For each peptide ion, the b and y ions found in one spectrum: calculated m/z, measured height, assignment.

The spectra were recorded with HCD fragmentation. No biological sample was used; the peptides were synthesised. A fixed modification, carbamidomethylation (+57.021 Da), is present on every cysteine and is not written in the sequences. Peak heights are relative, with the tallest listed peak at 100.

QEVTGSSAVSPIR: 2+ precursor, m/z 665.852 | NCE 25
175.119;7 (y1)
258.108;62 (b2)
357.177;45 (b3)
385.256;30 (y3)
408.732;1 (y8(2+))
458.225;10 (b4)
472.288;76 (y4)
487.767;18 (y10(2+))
515.246;3 (b5)
537.301;10 (y11(2+))
571.356;33 (y5)
602.278;3 (b6)
642.393;36 (y6)
689.310;2 (b7)
729.425;49 (y7)
760.347;4 (b8)
816.457;31 (y8)
859.416;5 (b9)
873.479;81 (y9)
946.448;2 (b10)
974.527;100 (y10)
1073.595;54 (y11)
1202.638;4 (y12)

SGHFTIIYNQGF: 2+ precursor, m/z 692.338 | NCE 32
166.086;57 (y1)
223.108;32 (y2)
282.120;48 (b3)
351.166;16 (y3)
378.706;3 (b7(2+))
429.188;28 (b4)
460.237;4 (b8(2+))
465.209;7 (y4)
517.259;6 (b9(2+))
530.236;55 (b5)
581.288;5 (b10(2+))
609.799;6 (b11(2+))
628.273;5 (y5)
643.320;82 (b6)
756.404;100 (b7)
919.467;31 (b8)
1033.510;14 (b9)
1161.569;2 (b10)
1218.590;2 (b11)

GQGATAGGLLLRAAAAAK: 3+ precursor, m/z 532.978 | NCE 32
145.097;3 (y3(2+))
147.113;14 (y1)
186.087;29 (b2)
218.150;11 (y2)
243.109;16 (b3)
289.187;6 (y3)
314.146;3 (b4)
360.224;4 (y4)
442.787;2 (y9(2+))
502.298;5 (y6)
527.840;7 (y11(2+))
556.351;48 (y12(2+))
591.870;46 (y13(2+))
642.393;64 (y14(2+))
658.399;3 (y7)
677.912;18 (y15(2+))
706.423;100 (y16(2+))
771.484;5 (y8)
884.568;6 (y9)
997.652;2 (y10)
1054.673;4 (y11)
1111.695;11 (y12)
1182.732;3 (y13)

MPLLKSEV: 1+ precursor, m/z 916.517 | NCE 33
229.101;11 (b2)
342.185;100 (b3)
455.269;27 (b4)
462.256;26 (y4)
575.340;11 (y5)
583.364;11 (b5)
670.396;14 (b6)
688.424;1 (y6)
785.477;6 (y7)
799.438;7 (b7)

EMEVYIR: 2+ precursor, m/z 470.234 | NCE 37
175.119;60 (y1)
261.090;10 (b2)
288.203;30 (y2)
390.133;1 (b3)
451.266;100 (y3)
550.335;62 (y4)
679.377;76 (y5)
810.418;6 (y6)

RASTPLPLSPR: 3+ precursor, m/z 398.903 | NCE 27
175.119;3 (y1)
257.143;7 (b5(2+))
272.172;3 (y2)
285.174;31 (y5(2+))
359.204;15 (y3)
416.225;85 (b4)
472.288;16 (y4)
513.278;1 (b5)
569.341;100 (y5)
626.362;24 (b6)
682.425;1 (y6)

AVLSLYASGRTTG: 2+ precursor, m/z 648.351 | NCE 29
171.113;42 (b2)
177.087;2 (y2)
278.135;1 (y3)
284.197;18 (b3)
371.229;19 (b4)
406.698;1 (y8(2+))
434.236;2 (y4)
463.241;2 (y9(2+))
484.313;5 (b5)
491.257;19 (y5)
509.788;1 (b10(2+))
563.299;2 (y11(2+))
578.289;39 (y6)
647.376;3 (b6)
649.326;71 (y7)
718.413;1 (b7)
812.390;100 (y8)
925.474;25 (y9)
1012.506;44 (y10)
1018.568;3 (b10)
1119.616;2 (b11)
1125.590;19 (y11)

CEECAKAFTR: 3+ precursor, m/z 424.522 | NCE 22
175.119;2 (y1)
247.640;2 (y4(2+))
276.167;8 (y2)
290.081;15 (b2)
311.687;10 (y5(2+))
347.206;10 (y6(2+))
419.123;5 (b3)
423.235;20 (y3)
427.221;35 (y7(2+))
491.742;100 (y8(2+))
494.272;30 (y4)
556.264;50 (y9(2+))
622.367;5 (y5)
650.191;2 (b5)

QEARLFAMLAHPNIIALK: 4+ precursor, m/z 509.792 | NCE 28
147.113;40 (y1)
258.108;3 (b2)
260.197;14 (y2)
331.234;19 (y3)
384.753;88 (y7(2+))
407.578;1 (y11(3+))
453.282;28 (y8(2+))
474.242;1 (b8(2+))
488.801;25 (y9(2+))
530.784;1 (b9(2+))
545.343;62 (y10(2+))
557.402;10 (y5)
570.008;9 (y15(3+))
593.687;42 (y16(3+))
598.331;1 (b5)
610.863;86 (y11(2+))
636.701;26 (y17(3+))
646.381;100 (y12(2+))
671.445;12 (y6)
719.916;12 (y13(2+))
740.380;3 (b13(2+))
745.399;2 (b6)
768.498;89 (y7)
796.922;10 (b14(2+))
816.436;3 (b7)
853.464;2 (b15(2+))
888.983;8 (b16(2+))
905.557;15 (y8)
947.477;5 (b8)
976.594;8 (y9)
1089.678;2 (y10)
1131.598;6 (b10)

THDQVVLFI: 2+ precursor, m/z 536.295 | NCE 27
132.102;30 (y1)
239.114;4 (b2)
279.170;74 (y2)
340.672;17 (b6(2+))
354.141;3 (b3)
397.214;11 (b7(2+))
482.199;12 (b4)
581.268;42 (b5)
680.336;92 (b6)
793.420;100 (b7)
940.489;28 (b8)

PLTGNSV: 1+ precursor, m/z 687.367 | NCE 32
205.118;13 (y2)
211.144;100 (b2)
312.192;78 (b3)
319.161;17 (y3)
369.213;33 (b4)
376.183;6 (y4)
477.230;65 (y5)
483.256;52 (b5)
570.288;36 (b6)
590.314;13 (y6)

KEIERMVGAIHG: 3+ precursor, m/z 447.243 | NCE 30
213.098;77 (y2)
258.145;3 (b2)
326.182;6 (y3)
328.690;2 (b5(2+))
371.229;1 (b3)
394.210;2 (b6(2+))
397.219;1 (y4)
420.729;5 (y8(2+))
443.744;4 (b7(2+))
454.241;11 (y5)
472.255;3 (b8(2+))
485.250;12 (y9(2+))
500.271;3 (b4)
507.774;36 (b9(2+))
541.792;65 (y10(2+))
553.309;3 (y6)
564.316;27 (b10(2+))
606.314;100 (y11(2+))
684.350;2 (y7)
969.493;1 (y9)
1014.540;12 (b9)